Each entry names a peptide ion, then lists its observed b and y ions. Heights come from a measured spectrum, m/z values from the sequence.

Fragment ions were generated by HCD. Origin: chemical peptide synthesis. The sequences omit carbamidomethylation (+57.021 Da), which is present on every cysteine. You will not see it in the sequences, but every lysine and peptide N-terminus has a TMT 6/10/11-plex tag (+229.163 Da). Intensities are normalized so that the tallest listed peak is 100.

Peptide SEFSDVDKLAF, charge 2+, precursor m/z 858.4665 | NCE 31
[317.202, 11] b(1), [446.245, 26] b(2), [593.313, 14] b(3), [680.345, 9] b(4), [683.866, 66] b(8) 2+,
[707.465, 71] y(4), [740.408, 91] b(9) 2+, [775.927, 100] b(10) 2+, [795.372, 65] b(5), [822.492, 14] y(5),
[894.441, 14] b(6), [921.561, 41] y(6), [1009.468, 91] b(7), [1036.588, 9] y(7), [1123.620, 20] y(8),
[1270.688, 22] y(9), [1399.731, 11] y(10)

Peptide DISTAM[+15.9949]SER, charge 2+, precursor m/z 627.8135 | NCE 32
[175.119, 100] y(1), [345.197, 83] b(1), [391.194, 17] y(3), [458.281, 33] b(2), [545.313, 17] b(3),
[646.361, 33] b(4), [717.398, 67] b(5), [864.433, 17] b(6), [910.430, 17] y(8), [1080.508, 17] b(8)

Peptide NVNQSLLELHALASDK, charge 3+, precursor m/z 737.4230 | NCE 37
[344.213, 12] b(1), [376.276, 81] y(1), [485.780, 23] y(7) 2+, [491.303, 19] y(2), [542.322, 4] y(8) 2+,
[557.324, 15] b(3), [578.335, 61] y(3), [606.843, 1] y(9) 2+, [649.372, 94] y(4), [663.385, 2] y(10) 2+,
[685.383, 21] b(4), [689.388, 42] b(10) 2+, [724.907, 38] b(11) 2+, [762.456, 97] y(5), [763.443, 26] y(12) 2+,
[772.415, 46] b(5), [781.449, 10] b(12) 2+, [816.967, 5] b(13) 2+, [833.493, 100] y(6), [884.494, 5] y(14) 2+,
[885.499, 77] b(6), [917.997, 3] b(15) 2+, [934.028, 2] y(15) 2+, [970.552, 40] y(7), [998.583, 36] b(7),
[1083.636, 7] y(8), [1127.626, 94] b(8), [1212.679, 10] y(9), [1240.710, 59] b(9), [1325.763, 3] y(10)

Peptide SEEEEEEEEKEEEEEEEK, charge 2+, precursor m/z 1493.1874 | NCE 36
[317.202, 19] b(1), [376.276, 100] y(1), [446.245, 38] b(2), [505.318, 66] y(2), [575.287, 28] b(3),
[634.361, 48] y(3), [704.330, 39] b(4), [763.404, 49] y(4), [818.920, 19] y(9) 2+, [833.373, 39] b(5),
[883.441, 22] y(10) 2+, [892.446, 31] y(5), [947.962, 17] y(11) 2+, [962.415, 46] b(6), [1012.483, 23] y(12) 2+,
[1021.489, 44] y(6), [1047.468, 11] b(13) 2+, [1077.005, 21] y(13) 2+, [1091.458, 29] b(7), [1150.531, 41] y(7),
[1176.511, 21] b(15) 2+, [1206.047, 15] y(15) 2+, [1220.500, 36] b(8), [1241.032, 16] b(16) 2+, [1270.569, 11] y(16) 2+,
[1279.574, 29] y(8), [1305.553, 17] b(17) 2+, [1335.090, 14] y(17) 2+, [1349.543, 31] b(9), [1636.832, 13] y(9)

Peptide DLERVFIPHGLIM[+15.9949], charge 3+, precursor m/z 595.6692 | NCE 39
[166.053, 20] y(1), [279.137, 9] y(2), [345.197, 5] b(1), [372.216, 5] b(4) 2+, [421.750, 5] b(5) 2+,
[458.281, 2] b(2), [495.285, 32] b(6) 2+, [551.827, 100] b(7) 2+, [587.324, 2] b(3), [600.353, 22] b(8) 2+,
[668.882, 10] b(9) 2+, [697.393, 19] b(10) 2+, [753.935, 3] b(11) 2+, [989.562, 2] b(6), [1102.646, 4] b(7)

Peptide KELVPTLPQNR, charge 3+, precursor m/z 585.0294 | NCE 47
[175.119, 23] y(1), [289.162, 5] y(2), [294.218, 14] b(1) 2+, [358.739, 100] b(2) 2+, [415.281, 41] b(3) 2+,
[417.220, 3] y(3), [464.815, 23] b(4) 2+, [513.342, 3] b(5) 2+, [514.273, 27] y(4), [563.865, 4] b(6) 2+,
[587.428, 8] b(1), [627.357, 5] y(5), [716.471, 16] b(2), [728.405, 6] y(6), [825.458, 19] y(7),
[829.555, 8] b(3), [924.526, 2] y(8), [928.623, 3] b(4), [1037.610, 1] y(9)

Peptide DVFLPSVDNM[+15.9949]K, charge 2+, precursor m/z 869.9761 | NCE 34
[345.197, 41] b(1), [376.276, 16] y(1), [444.266, 46] b(2), [518.271, 4] y(7) 2+, [523.311, 2] y(2),
[574.813, 1] y(8) 2+, [591.334, 97] b(3), [637.354, 16] y(3), [704.418, 100] b(4), [752.381, 6] y(4),
[801.471, 3] b(5), [851.449, 2] y(5), [888.503, 5] b(6), [938.481, 2] y(6), [987.571, 3] b(7),
[1035.534, 39] y(7), [1102.598, 16] b(8), [1148.618, 6] y(8), [1216.641, 3] b(9), [1295.687, 4] y(9),
[1394.755, 2] y(10)

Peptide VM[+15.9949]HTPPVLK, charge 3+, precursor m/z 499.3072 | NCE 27
[307.170, 5] b(3) 2+, [343.244, 7] y(4) 2+, [357.694, 19] b(4) 2+, [376.276, 4] y(1), [391.771, 100] y(5) 2+,
[406.220, 2] b(5) 2+, [442.294, 2] y(6) 2+, [476.274, 1] b(2), [489.360, 8] y(2), [504.281, 2] b(7) 2+,
[588.428, 3] y(3), [613.333, 5] b(3), [685.481, 12] y(4), [714.381, 23] b(4), [782.534, 13] y(5)

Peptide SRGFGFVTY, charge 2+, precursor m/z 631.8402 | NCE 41
[182.081, 65] y(1), [283.129, 45] y(2), [339.200, 4] b(4) 2+, [367.711, 56] b(5) 2+, [441.245, 69] b(6) 2+,
[490.779, 20] b(7) 2+, [530.325, 5] b(3), [541.303, 4] b(8) 2+, [677.393, 9] b(4), [734.415, 80] b(5),
[881.483, 100] b(6), [980.552, 9] b(7)

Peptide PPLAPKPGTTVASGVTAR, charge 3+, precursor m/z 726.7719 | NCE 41
[175.119, 100] y(1), [327.223, 11] b(1), [503.294, 14] y(5), [531.857, 82] b(6) 2+, [537.360, 57] b(3),
[590.326, 17] y(6), [608.397, 88] b(4), [659.418, 14] b(9) 2+, [661.363, 27] y(7), [709.942, 26] b(10) 2+,
[737.433, 20] y(13) 2+, [759.476, 20] b(11) 2+, [760.431, 12] y(8), [785.959, 85] y(14) 2+, [794.995, 12] b(12) 2+,
[821.478, 44] y(15) 2+, [838.511, 15] b(13) 2+, [861.479, 13] y(9), [867.022, 37] b(14) 2+, [926.546, 35] y(17) 2+,
[962.527, 11] y(10), [1019.548, 11] y(11), [1116.601, 96] y(12), [1570.911, 23] y(14)

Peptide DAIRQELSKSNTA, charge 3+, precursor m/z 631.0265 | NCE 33
[343.213, 100] b(4) 2+, [345.197, 100] b(1), [416.234, 50] b(2), [471.764, 100] b(6) 2+, [529.318, 100] b(3),
[773.941, 100] y(12) 2+, [836.468, 50] y(6)

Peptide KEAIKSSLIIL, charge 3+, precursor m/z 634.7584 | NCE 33
[132.102, 12] y(1), [245.186, 41] y(2), [358.739, 18] b(2) 2+, [394.258, 12] b(3) 2+, [450.800, 6] b(4) 2+,
[629.429, 24] b(5) 2+, [716.471, 18] b(2), [773.003, 71] b(8) 2+, [829.545, 100] b(9) 2+, [886.087, 12] b(10) 2+